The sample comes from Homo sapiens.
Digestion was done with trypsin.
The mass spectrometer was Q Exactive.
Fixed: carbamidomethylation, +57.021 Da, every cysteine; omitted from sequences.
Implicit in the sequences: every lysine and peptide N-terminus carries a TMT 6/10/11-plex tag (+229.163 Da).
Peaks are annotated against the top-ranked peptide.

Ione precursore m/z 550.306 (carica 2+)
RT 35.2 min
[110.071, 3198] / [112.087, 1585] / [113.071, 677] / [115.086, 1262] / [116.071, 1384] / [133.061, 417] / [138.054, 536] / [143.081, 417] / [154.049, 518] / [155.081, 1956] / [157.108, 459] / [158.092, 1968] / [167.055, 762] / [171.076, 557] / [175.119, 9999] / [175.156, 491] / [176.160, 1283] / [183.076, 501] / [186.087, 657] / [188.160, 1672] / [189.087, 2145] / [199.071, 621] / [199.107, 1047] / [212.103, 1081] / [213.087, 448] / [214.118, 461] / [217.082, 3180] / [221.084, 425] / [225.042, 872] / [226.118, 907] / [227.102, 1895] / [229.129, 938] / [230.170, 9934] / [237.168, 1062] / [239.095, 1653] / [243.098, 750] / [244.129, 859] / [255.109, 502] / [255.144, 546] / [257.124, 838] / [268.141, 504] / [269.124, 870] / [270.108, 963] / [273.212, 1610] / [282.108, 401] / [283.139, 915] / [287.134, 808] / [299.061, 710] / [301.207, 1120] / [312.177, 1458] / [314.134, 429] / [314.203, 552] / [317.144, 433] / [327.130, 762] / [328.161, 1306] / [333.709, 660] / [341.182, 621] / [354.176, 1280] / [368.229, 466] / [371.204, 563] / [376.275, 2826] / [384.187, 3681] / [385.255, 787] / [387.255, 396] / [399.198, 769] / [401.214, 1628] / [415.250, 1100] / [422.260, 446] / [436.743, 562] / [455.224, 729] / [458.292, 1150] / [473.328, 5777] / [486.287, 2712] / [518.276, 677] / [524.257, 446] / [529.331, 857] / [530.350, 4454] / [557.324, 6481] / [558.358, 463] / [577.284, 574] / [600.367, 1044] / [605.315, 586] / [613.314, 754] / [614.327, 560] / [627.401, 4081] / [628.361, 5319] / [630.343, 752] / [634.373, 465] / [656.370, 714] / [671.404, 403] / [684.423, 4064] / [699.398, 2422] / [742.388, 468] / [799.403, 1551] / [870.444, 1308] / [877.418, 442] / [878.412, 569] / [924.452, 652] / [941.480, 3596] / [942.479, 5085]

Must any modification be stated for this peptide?
No reportable modification.

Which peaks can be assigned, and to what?
175.119 [y1], 401.214 [y3], 614.327 [y6], 742.388 [y8], 799.403 [y9], 301.207 [b1], 415.250 [b3], 486.287 [b4], 557.324 [b5], 628.361 [b6], 699.398 [b7], 157.108 [y1-H2O], 158.092 [y1-NH3], 287.134 [y2-NH3], 384.187 [y3-NH3], 455.224 [y4-NH3], 273.212 [a1], 387.255 [a3], 458.292 [a4], 529.331 [a5], 600.367 [a6], 671.404 [a7], 186.087 [internal GGA], 214.118 [internal AAA], 257.124 [internal GGAA], 112.087 [immonium R-NH3], 230.170 [intact tag]

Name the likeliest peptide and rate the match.
AGGAAAAPER
Estimated probability: 99%
Could also be: -

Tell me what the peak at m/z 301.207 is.
It is b1 at m/z 301.207: the first residue (A), charge 1+.

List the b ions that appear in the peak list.
b1, b3, b4, b5, b6 and b7.

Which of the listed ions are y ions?
y1, y3, y6, y8 and y9.

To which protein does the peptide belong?
Protein mono-ADP-ribosyltransferase PARP12 (PARP12, Q9H0J9), residues 55 to 64.